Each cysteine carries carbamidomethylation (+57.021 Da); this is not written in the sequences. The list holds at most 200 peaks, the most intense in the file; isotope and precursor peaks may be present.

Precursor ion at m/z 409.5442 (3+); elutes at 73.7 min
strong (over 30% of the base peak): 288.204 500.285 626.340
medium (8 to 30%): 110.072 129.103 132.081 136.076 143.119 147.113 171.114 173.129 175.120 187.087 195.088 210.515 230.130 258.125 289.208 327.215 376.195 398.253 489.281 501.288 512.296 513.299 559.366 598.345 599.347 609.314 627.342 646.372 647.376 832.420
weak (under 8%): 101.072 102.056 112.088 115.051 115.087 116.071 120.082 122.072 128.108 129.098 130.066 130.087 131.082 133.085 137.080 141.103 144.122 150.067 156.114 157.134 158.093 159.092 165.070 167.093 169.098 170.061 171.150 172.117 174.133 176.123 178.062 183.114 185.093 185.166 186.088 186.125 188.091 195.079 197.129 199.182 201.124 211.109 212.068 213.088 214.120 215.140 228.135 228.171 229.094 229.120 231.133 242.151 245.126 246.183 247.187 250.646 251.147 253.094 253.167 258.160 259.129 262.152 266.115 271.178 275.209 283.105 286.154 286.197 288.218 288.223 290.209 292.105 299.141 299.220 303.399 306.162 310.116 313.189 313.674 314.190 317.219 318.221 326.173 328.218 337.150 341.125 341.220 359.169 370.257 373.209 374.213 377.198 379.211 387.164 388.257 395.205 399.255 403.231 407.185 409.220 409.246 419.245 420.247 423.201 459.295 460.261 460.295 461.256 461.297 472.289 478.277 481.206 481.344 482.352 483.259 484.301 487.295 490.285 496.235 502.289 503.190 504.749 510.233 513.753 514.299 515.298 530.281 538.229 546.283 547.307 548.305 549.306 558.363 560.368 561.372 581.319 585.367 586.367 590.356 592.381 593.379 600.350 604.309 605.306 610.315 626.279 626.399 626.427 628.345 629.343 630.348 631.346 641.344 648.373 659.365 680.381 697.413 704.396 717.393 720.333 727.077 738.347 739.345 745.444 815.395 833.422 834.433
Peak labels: 110.072 = immonium H, 112.088 = immonium R-NH3, 158.093 = y(1)-NH3, 173.129 = a(2), 174.133 = a(2) M+1, 175.120 = y(1), 176.123 = y(1) M+1, 183.114 = b(2)-H2O, 201.124 = b(2), 245.126 = y(2)-NH3, 262.152 = y(2), 359.169 = y(3)-NH3, 376.195 = y(3), 377.198 = y(3) M+1, 395.205 = b(4), 489.281 = y(4), 490.285 = y(4) M+1, 504.749 = y(9)-H2O++, 510.233 = b(5), 513.753 = y(9)++, 604.309 = y(5), 717.393 = y(6), 720.333 = b(7)-H2O, 738.347 = b(7), 739.345 = b(7) M+1, 815.395 = y(7)-NH3, 832.420 = y(7), 833.422 = y(7) M+1, 834.433 = y(7) M+2
Putative peptide: SLGHDLDLNSR
Est. probability: 0.99
Matched intensity: 15%
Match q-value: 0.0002
Source protein: Adenosine deaminase (Adgf-A, Q9VVK5)
Residues: 81-91
Neutral mass: 1225.611 Da
Likely co-fragmented peptide: AWVAAAVK (2+, m/z 408.24): 147.113 = y(1), 246.183 = y(2), 258.125 = b(2), 317.219 = y(3), 388.257 = y(4), 459.295 = y(5), 558.363 = y(6)

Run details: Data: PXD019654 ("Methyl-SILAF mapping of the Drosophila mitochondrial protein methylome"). The biological source of the sample is Drosophila melanogaster. Peptides were generated by digestion with trypsin. The experiment used HCD for fragmentation.